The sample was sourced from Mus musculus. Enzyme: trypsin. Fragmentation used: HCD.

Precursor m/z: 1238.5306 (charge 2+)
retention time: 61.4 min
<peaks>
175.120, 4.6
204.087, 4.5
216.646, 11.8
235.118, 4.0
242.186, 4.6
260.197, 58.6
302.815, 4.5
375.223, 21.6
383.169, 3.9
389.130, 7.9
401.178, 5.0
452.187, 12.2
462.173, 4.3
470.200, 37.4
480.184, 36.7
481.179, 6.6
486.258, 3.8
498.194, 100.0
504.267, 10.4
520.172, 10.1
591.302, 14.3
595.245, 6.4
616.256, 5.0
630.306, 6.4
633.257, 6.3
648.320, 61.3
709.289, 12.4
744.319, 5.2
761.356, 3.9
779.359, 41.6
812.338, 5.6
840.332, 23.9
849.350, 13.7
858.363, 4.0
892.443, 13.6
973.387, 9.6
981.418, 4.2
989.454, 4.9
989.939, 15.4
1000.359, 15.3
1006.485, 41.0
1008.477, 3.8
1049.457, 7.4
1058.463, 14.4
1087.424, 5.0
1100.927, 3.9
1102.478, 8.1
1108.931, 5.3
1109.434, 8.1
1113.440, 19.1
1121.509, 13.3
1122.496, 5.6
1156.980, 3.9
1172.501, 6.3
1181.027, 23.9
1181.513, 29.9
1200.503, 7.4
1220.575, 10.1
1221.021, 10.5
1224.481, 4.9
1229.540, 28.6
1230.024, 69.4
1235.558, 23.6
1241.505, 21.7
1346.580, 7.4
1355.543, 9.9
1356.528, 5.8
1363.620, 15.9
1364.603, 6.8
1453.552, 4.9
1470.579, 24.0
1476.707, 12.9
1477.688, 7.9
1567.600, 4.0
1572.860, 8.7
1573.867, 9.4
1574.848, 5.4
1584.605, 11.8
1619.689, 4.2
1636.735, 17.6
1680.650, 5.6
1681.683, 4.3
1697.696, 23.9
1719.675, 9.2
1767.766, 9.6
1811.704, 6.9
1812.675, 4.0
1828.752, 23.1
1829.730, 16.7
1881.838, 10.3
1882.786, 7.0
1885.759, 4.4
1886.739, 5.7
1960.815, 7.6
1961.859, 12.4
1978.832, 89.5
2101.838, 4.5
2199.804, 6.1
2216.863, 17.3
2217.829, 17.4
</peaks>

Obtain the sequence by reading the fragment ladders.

The precursor has m/z 1238.5306 and charge 2+, which gives a neutral mass of 2475.047 Da.

For the y series, read from the C-terminus and start from water plus a proton (19.018):
y2 260.197: +241.179 = perhaps K + L/I (order unknown)
y3 375.223: +115.026 = D
y4 504.267: +129.044 = E
y5 591.302: +87.035 = S
y6 648.320: +57.018 = G
y7 779.359: +131.039 = M
y8 892.443: +113.084 = L/I
y9 1006.485: +114.042 = N
y10 1121.509: +115.024 = D
y11 1235.558: +114.049 = N
y12 1363.620: +128.062 = Q
y13 1476.707: +113.087 = L/I
y14 1636.735: +160.028 = C(+57.02)
y15 1767.766: +131.031 = M
What is left from the last y ion to MH+: 708.29 = an unassigned stretch

b-ion series, N-terminus onward, starting at 1.007 (a proton):
b? 498.194: +497.187 = an unassigned stretch
b? 595.245: +97.051 = P
b? 709.289: +114.044 = N
b? 840.332: +131.043 = M
b? 1000.359: +160.027 = C(+57.02)
b? 1113.440: +113.081 = L/I
b? 1241.505: +128.065 = Q
b? 1355.543: +114.038 = N
b? 1470.579: +115.036 = D
b? 1584.605: +114.026 = N
b? 1697.696: +113.091 = L/I
b? 1828.752: +131.056 = M
b? 1885.759: +57.007 = G
b? 2101.838: +216.079 = perhaps D + T, or E + S (order unknown)
b? 2216.863: +115.025 = D
What is left from the last b ion to MH+ less water: 241.18 = perhaps K + L/I (order unknown)

That gives [497.187]PNMC(+57.02)LQNDNLMGSED[241.179]; these steps do not settle the rest. L is written for L/I.

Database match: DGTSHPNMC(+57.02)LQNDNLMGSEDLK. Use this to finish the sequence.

Gap 497.187 -> DGTSH (497.187)
Gap 241.179 -> LK (241.179)
Its calculated mass is 2475.046 Da, and the precursor gives 2475.047.

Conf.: 0.99
Peak labels:
b5	498.194
precursor-17^2+	1230.024
y6	648.320
y2	260.197
y7	779.359
y9	1006.485
a5	470.200
b5-18	480.184
precursor-18^2+	1229.540
b13	1470.579
b8	840.332
b15	1697.696
y21^2+	1181.027
y11	1235.558
b16	1828.752
b11	1241.505
y3	375.223
b10	1113.440
y14	1636.735
b20	2216.863
y12	1363.620
y17^2+	989.939
b9	1000.359
y18^2+	1058.463
y5	591.302
b15^2+	849.350
y8	892.443
y10	1121.509
y13	1476.707
b7	709.289
y17-17	1961.859
b14	1584.605
y4	504.267
b12	1355.543
y15	1767.766
b20^2+ 13C	1109.434
int(GSED)	389.130
y18-18^2+	1049.457
y12-17	1346.580
b16-17	1811.704
y6-18	630.306
b6	595.245
y21-17^2+	1172.501
a8	812.338
b20^2+	1108.931
int(PNMC(+57.02)LQ)	744.319
int(PNMC(+57.02)L)	616.256
b11-17	1224.481
y9-17	989.454
b13-17	1453.552
y2-18	242.186
b19	2101.838
b17	1885.759
y14-17	1619.689
y17-17^2+	981.418
int(HP)	235.118
b14-17	1567.600
y7-18	761.356
int(GTSH)	383.169
y4-18	486.258